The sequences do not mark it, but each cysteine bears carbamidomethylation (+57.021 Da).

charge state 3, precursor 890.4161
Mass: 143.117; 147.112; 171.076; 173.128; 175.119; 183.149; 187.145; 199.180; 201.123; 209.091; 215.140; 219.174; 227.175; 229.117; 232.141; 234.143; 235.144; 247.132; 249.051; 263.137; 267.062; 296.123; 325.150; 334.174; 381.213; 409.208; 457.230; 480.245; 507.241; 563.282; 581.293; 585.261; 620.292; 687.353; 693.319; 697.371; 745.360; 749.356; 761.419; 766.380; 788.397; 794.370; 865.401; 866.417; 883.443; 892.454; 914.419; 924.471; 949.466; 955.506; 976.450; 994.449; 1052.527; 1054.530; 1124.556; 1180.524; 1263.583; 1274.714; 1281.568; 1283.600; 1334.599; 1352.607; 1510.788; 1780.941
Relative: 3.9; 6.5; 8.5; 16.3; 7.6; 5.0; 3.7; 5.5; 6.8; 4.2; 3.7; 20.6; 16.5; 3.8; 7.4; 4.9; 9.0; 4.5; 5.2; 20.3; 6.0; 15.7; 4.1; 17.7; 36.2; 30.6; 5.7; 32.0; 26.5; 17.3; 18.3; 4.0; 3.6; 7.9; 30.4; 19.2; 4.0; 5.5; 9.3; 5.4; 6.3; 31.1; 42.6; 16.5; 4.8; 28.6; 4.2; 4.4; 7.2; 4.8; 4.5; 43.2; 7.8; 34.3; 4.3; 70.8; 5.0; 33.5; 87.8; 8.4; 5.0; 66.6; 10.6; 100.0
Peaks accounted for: y(1) at 147.11, y(2) at 234.14, y(5) at 507.24, y(6) at 693.32, b(14)²⁺ at 745.36, y(7) at 794.37, y(8) at 865.40, y(9)-H2O at 976.45, y(9) at 994.45, y(10) at 1180.52, y(11)-H2O at 1263.58, y(11) at 1281.57, y(12)-H2O at 1334.60, y(12) at 1352.61
Call: NSMSLTTREPSLATWEATWSEGSK
Confidence: fairly confident, 90%
Other possibilities: none in contention
Modified residues: none; Formula: C114H177N31O41S; Cleavages seen: 10 of 23; Taxon: Homo sapiens; Observed mass: 2668.226 Da; Order taken from the database: N1-L12, S20-G22

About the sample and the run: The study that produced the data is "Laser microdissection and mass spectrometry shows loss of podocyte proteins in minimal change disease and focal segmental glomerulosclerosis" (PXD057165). The sample material stems from Homo sapiens. The sample: material: kidney glomeruli (laser-microdissected, FFPE biopsy); clinical group: primary focal segmental glomerulosclerosis. Enzyme: trypsin. Instrument for these spectra: Q Exactive.